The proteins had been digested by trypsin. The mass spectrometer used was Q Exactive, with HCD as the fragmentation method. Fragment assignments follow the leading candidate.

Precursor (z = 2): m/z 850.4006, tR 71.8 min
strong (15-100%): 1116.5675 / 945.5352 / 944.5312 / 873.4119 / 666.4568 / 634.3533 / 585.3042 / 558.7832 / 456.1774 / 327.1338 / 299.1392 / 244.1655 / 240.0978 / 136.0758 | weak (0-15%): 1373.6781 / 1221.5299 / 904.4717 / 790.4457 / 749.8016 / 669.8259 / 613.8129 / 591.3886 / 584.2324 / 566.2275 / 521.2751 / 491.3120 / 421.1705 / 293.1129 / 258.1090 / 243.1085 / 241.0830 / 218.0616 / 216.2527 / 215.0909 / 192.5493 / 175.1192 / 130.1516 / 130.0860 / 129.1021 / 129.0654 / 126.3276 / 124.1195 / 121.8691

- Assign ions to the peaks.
  129.1021 y1-H2O
130.0860 y1-NH3
136.0758 imm Y
240.0978 int. EQ-H2O
244.1655 y2
258.1090 int. EQ
293.1129 int. YE
299.1392 a2
327.1338 b2
421.1705 int. YEQ
456.1774 b3
521.2751 y4
558.7832 y10++
566.2275 b4-H2O
584.2324 b4
613.8129 y11-H2O++
634.3533 y5
790.4457 y7
904.4717 y8
1116.5675 y10
1373.6781 y12

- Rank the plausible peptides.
  YYEQPDNGVLNYPK
Conf.: 0.99

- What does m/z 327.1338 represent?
  At m/z 327.1338: b2, corresponding to the first 2 residues (YY), charge 1+.

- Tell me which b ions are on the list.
  b2, b3 and b4.

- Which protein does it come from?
  Sodium/potassium-transporting ATPase subunit beta-2 (Atp1b2, P14231), residues 134 to 147.